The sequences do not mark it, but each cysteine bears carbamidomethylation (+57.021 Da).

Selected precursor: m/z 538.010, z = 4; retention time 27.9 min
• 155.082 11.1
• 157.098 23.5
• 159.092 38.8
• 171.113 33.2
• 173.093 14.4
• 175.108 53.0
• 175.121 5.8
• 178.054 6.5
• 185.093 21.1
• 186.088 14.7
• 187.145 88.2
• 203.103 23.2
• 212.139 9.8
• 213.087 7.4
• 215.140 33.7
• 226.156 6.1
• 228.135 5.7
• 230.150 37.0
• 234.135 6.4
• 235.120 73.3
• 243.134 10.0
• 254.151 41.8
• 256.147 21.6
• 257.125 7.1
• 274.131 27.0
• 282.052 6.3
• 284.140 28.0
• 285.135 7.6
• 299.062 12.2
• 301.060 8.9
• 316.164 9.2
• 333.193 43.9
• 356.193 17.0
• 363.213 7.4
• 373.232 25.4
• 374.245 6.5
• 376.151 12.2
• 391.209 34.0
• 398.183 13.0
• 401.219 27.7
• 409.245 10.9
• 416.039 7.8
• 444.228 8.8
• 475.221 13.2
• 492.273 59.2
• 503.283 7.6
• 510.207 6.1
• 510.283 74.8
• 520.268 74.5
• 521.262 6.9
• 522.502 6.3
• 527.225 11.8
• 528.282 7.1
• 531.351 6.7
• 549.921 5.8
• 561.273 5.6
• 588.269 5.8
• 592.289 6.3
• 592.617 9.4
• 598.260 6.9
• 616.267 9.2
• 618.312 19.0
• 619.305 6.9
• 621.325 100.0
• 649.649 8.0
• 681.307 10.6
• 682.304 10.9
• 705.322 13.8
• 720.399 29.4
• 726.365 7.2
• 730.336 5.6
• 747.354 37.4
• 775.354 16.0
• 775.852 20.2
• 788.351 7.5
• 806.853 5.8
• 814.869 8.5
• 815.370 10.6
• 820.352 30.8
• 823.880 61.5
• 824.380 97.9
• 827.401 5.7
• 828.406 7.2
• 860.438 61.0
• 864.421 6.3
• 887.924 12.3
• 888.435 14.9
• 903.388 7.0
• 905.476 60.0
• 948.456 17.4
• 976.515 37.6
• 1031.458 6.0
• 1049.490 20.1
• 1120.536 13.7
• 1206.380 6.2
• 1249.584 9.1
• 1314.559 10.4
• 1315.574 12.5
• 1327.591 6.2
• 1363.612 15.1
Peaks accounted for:
159.092 imm. W
175.108 a2
185.093 b2-H2O
203.103 b2
316.164 y2-NH3
333.193 y2
398.183 int. PWN
444.228 y3-H2O
503.283 b5
527.225 int. PWNE
592.289 y14(3+)
598.260 int. PWNEA
649.649 y16(3+)
682.304 y11(2+)
705.322 y5
775.354 y12(2+)
775.852 y12(2+) M+1
814.869 y13-H2O(2+)
815.370 y13-NH3(2+)
820.352 y6
823.880 y13(2+)
824.380 y13(2+) M+1
887.924 y14(2+)
948.456 y7
1049.490 y8
1120.536 y9
1249.584 y10
1363.612 y11
Call: TTATKPWNEATKDNEEWK (0.99)
Chemical formula: C94H141N25O33
Calculated monoisotopic mass: 2148.0124 Da
Share of listed intensity explained: 29%
Bond coverage: 12 of 17
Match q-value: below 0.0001
Taxon: Gibberella zeae
Neutral mass: 2148.011 Da
Order taken from the database: A3-T4, N14-E16, W17-K18
Further peaks fit a co-eluting peptide: VAGQVPDYVK (2+, m/z 538.29): b2 171.113, b3 228.135, b4 356.193, y3 409.245, y5 621.325, y6 720.399, y8 905.476, y9 976.515

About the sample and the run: Organism of origin: Fusarium graminearum. Recorded for this sample: extract: stress granule-enriched fraction. The digesting enzyme was trypsin. Source instrument: Q Exactive.